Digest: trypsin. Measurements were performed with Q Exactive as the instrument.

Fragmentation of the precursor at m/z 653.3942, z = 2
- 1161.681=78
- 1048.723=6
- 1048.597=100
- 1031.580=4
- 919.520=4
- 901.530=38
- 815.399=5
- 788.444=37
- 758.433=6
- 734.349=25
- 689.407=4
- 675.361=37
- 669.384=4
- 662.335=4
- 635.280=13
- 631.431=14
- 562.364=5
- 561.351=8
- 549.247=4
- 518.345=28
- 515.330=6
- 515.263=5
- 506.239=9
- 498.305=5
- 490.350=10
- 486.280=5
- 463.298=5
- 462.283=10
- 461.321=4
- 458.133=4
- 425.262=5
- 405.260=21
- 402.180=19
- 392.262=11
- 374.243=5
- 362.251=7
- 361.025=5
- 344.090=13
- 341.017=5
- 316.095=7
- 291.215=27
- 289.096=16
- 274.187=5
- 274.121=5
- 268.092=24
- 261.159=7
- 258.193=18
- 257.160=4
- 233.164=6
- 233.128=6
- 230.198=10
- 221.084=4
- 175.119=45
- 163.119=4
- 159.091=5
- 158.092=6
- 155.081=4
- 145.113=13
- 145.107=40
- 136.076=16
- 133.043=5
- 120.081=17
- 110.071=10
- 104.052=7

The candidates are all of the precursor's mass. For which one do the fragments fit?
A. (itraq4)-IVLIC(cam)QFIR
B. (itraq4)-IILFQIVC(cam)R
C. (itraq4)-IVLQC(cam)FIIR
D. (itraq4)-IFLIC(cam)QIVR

D fits best. The matched b and y ions number 3 for A, 5 for B, 4 for C and 12 for D.

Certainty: 0.99
Marked peaks: 120.081 immonium F, 133.043 immonium C(cam), 158.092 y1-17, 175.119 y1, 230.198 a1, 233.164 int. FL-28, 257.160 y2-17, 258.193 b1, 261.159 int. FL, 274.121 int. IC(cam), 274.187 y2, 289.096 int. C(cam)Q, 374.243 int. FLI, 402.180 int. IC(cam)Q, 405.260 b2, 490.350 a3, 498.305 y4-17, 515.263 int. LIC(cam)Q, 515.330 y4, 518.345 b3, 631.431 b4, 675.361 y5, 788.444 y6, 901.530 y7, 919.520 b6, 1031.580 y8-17, 1048.597 y8